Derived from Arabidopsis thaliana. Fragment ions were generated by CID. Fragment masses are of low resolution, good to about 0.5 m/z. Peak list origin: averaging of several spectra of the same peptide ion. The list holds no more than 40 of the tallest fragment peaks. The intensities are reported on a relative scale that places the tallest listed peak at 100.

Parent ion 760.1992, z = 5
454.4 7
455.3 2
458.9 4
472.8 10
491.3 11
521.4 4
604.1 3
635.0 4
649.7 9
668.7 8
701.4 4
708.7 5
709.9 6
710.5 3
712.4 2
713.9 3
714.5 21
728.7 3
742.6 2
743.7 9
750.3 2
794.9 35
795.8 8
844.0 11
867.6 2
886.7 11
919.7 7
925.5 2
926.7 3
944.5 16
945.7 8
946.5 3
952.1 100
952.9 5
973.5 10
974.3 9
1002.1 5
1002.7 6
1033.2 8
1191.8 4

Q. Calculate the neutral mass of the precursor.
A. The calculation (m/z − 1.00728) × 5 returns 3795.960 Da.

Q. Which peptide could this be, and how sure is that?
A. (+304.21)-WPLGWPVGAFPGPQGPYYC(+57.02)GVGADK(+304.21)IWGR (0.99)

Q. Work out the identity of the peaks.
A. {"b5^2": 472.8, "b1": 491.3, "y8^2": 604.1, "y14^3": 649.7, "y15^3": 668.7, "b3": 701.4, "y17^3": 743.7, "y19^3": 794.9, "y22^3": 886.7, "b5": 944.5, "y24^3": 952.1, "y14^2": 973.5, "y15^2": 1002.1, "y19^2": 1191.8}

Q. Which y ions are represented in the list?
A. y8, y14, y15, y17, y19, y22 and y24.

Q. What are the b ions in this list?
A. b1, b3 and b5.

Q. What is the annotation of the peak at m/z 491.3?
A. The ion observed at m/z 491.3 is b1. It represents the first residue (W), charge 1+.